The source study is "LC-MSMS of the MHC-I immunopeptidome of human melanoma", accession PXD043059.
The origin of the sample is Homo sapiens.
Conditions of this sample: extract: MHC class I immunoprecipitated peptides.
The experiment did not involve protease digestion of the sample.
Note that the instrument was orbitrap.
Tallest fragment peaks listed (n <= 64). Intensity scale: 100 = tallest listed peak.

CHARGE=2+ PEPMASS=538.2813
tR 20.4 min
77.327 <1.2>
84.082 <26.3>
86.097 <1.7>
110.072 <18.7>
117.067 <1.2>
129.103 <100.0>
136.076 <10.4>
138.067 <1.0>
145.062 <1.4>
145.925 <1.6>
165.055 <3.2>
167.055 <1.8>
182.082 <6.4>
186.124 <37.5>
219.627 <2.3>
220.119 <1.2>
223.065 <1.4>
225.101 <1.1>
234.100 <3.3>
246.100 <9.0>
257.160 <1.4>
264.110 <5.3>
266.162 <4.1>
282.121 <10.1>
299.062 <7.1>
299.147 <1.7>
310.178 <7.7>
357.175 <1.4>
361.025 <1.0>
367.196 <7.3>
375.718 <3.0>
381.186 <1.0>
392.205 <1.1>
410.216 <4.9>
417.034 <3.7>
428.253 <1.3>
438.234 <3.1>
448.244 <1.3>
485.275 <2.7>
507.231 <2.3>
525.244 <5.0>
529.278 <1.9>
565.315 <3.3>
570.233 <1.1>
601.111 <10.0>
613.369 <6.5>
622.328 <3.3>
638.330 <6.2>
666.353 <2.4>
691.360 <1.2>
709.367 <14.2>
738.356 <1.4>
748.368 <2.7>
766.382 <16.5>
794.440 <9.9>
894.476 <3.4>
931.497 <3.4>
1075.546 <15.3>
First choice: GSHKDLAGKY [firm, 99%]
Molecular formula: C47H74N14O15
Monoisotopic mass: 1074.5458 Da
Error: +2.1 ppm
Share of listed intensity explained: 44%
Bond coverage: 8 of 9
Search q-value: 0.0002
Species: Homo sapiens
Precursor neutral mass: 1074.548 Da
Labelled peaks: immonium K-NH3 at 84.08; immonium L/I at 86.10; immonium H at 110.07; a2 at 117.07; immonium Y at 136.08; b2 at 145.06; y1 at 182.08; internal AGK at 257.16; b3-H2O at 264.11; b3 at 282.12; y2 at 310.18; y3 at 367.20; internal HKD at 381.19; b4-H2O at 392.21; b4 at 410.22; internal KDLA at 428.25; y4 at 438.23; b5-H2O at 507.23; b5 at 525.24; precursor-H2O++ at 529.28; b6 at 638.33; y6 at 666.35; b7-H2O at 691.36; b7 at 709.37; b8-H2O at 748.37; b8 at 766.38; y7 at 794.44; b9 at 894.48; y8 at 931.50